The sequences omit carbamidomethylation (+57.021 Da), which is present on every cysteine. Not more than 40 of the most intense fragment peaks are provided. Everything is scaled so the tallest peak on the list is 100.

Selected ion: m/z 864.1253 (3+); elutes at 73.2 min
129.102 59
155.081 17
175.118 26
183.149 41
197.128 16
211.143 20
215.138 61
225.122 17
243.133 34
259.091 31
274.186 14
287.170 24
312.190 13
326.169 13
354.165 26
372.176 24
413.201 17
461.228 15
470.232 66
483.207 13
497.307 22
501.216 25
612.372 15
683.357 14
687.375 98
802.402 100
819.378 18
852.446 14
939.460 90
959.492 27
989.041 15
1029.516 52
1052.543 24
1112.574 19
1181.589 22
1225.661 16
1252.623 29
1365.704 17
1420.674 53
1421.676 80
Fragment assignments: {"y1": 175.118, "y2": 274.186, "y6": 687.375, "y7": 802.402, "y8": 939.460, "y8^2": 470.232, "y9": 1052.543, "y10": 1181.589, "y11": 1252.623, "y12": 1365.704, "y12^2": 683.357, "y17^2": 989.041, "b2": 243.133, "b3": 372.176, "b4": 501.216, "b9": 1112.574, "b10": 1225.661, "y8-18^2": 461.228, "b2-18": 225.122, "b3-18": 354.165, "b4-18": 483.207, "b7-18": 852.446, "a2": 215.138, "int. EE": 259.091}
First choice: EIEELKQELILAEIHN(deam)GVEQVR - 99%
Formula: C113H188N30O39 | Monoisotopic mass: 2589.3650 Da | Intensity explained: 62% | Cleavages seen: 14 of 21 | Protein: Aminoacyl tRNA synthase complex-interacting multifunctional protein 1 (Aimp1, P31230) | Location: 58-79 | Species: Mus musculus | Residues whose order the peaks leave open: E1-I2, K6-L9, G17-Q20

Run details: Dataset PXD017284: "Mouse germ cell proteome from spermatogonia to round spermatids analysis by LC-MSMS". Organism: Mus musculus. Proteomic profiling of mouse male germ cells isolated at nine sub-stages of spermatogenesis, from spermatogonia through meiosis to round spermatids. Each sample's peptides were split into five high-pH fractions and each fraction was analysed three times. Conditions of this sample: material: male germ cells; fraction: fraction 1. Digestion protease: trypsin. Instrument and fragmentation method: Q Exactive HF, HCD.